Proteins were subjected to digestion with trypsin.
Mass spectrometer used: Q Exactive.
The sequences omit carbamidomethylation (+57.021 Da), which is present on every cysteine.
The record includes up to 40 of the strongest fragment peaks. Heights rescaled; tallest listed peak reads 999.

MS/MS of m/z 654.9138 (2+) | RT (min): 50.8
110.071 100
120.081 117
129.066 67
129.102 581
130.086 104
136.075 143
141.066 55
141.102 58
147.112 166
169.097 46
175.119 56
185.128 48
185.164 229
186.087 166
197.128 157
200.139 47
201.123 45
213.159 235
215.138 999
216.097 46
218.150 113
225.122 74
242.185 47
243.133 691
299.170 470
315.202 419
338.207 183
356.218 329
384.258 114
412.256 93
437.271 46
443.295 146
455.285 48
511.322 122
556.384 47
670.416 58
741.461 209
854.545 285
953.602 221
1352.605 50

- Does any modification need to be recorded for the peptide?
  Modifications to report: none.

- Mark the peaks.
  147.112	y1+ +K
218.150	y2+ +A
315.202	y3+ +P
443.295	y4+ +K
556.384	y5+ +L
670.416	y6+ +N
741.461	y7+ +A
854.545	y8+ +L
953.602	y9+ +V
243.133	b2+ +EI
356.218	b3+ +I
455.285	b4+ +V
129.102	y1-H2O+
130.086	y1-NH3+
200.139	y2-H2O+
201.123	y2-NH3+
225.122	b2-H2O+
338.207	b3-H2O+
437.271	b4-H2O+
215.138	a2+
141.102	int PA-CO
169.097	int PA
185.128	int LA
185.164	int IV-CO
186.087	int AN
213.159	int IV
242.185	int LK
299.170	int LAN
412.256	int LANL

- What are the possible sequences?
  EIIVLANLKPAK (prob. 99%)

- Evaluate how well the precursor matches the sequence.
  Theoretical m/z 654.9161; mass error -3.5 ppm.

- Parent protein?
  Methionine--tRNA ligase (ygjH, A0A0B7GW21, Treponema phagedenis), residues 67 to 78; the same sequence is also encoded elsewhere (other genes: 1).

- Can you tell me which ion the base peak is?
  m/z: 215.138 | Ion: a2+ | Description: the first 2 residues (EI), charge 1+, minus CO

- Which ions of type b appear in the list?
  b2, b3 and b4.